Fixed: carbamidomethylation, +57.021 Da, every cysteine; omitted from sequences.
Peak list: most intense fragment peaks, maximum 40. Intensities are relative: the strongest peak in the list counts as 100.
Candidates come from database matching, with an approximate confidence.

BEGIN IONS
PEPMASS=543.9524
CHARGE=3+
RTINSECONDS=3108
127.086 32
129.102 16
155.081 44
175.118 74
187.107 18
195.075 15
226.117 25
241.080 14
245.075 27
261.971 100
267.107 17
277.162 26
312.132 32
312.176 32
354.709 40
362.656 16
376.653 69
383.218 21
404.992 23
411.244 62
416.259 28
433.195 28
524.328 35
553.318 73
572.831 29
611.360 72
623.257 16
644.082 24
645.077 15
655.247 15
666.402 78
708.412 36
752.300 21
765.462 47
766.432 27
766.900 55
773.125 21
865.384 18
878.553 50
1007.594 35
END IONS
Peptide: PGAMEHELVLHQLR
Confidence: very strong, 99%
Modified residues: none; Formula: C71H116N22O20S; Error: -6.3 ppm; Explained intensity: 56%; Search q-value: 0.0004; Residues whose order the peaks leave open: M4-E5, Q12-L13
Ion assignments: 175.118 = y_1, 416.259 = y_3, 553.318 = y_4, 277.162 = y_4^2, 666.402 = y_5, 765.462 = y_6, 878.553 = y_7, 1007.594 = y_8, 572.831 = y_9^2, 766.900 = y_13^2, 155.081 = b_2, 226.117 = b_3, 623.257 = b_6, 312.132 = b_6^2, 752.300 = b_7, 376.653 = b_7^2, 865.384 = b_8, 433.195 = b_8^2, 127.086 = a_2, 267.107 = internal EH

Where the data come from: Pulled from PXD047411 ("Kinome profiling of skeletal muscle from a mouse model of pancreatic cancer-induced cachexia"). Organism: Mus musculus. Conditions of this sample: strain: C57BL/6J; material: quadriceps muscle; extract: multiplexed kinase inhibitor bead enrichment. Digestion of the proteins employed trypsin. These are HCD spectra acquired on Q Exactive HF.